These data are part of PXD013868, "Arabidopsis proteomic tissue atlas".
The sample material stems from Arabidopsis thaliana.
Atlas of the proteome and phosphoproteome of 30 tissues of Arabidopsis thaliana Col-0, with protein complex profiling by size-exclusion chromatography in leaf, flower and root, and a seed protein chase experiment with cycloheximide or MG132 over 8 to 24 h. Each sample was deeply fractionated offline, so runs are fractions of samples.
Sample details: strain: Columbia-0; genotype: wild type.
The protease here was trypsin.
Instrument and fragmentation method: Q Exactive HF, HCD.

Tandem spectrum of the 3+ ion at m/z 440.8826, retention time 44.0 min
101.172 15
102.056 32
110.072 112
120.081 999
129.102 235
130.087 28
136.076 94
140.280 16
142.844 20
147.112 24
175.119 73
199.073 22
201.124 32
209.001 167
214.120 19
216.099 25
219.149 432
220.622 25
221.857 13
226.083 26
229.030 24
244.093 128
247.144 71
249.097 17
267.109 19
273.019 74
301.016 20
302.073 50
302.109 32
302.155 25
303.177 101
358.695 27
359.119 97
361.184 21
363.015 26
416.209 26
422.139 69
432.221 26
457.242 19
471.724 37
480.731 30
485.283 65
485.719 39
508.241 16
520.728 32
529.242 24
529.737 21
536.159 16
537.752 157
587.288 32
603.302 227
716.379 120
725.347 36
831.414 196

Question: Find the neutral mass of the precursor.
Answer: It comes to 1319.626 Da, via (m/z − 1.00728) × 3.

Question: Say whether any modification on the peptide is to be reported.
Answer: None.

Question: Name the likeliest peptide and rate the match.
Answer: FVNEDIYHQR [99%]

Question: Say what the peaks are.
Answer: 175.119 is y1, 303.177 is y2, 220.622 is y3^2, 603.302 is y4, 302.155 is y4^2, 716.379 is y5, 358.695 is y5^2, 831.414 is y6, 416.209 is y6^2, 480.731 is y7^2, 537.752 is y8^2, 587.288 is y9^2, 247.144 is b2, 361.184 is b3, 471.724 is y7-H2O^2, 529.242 is y8-NH3^2, 219.149 is a2, 214.120 is VN internal, 216.099 is NE-CO internal, 226.083 is NE-H2O internal, 244.093 is NE internal, 359.119 is NED internal, 102.056 is imm. E, 110.072 is imm. H, 120.081 is imm. F, 136.076 is imm. Y

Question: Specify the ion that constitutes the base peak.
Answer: m/z 120.081 is assigned as imm. F, that is, the immonium ion of phenylalanine.

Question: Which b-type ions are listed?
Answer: b2 and b3.

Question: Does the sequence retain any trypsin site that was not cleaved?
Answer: The peptide contains none.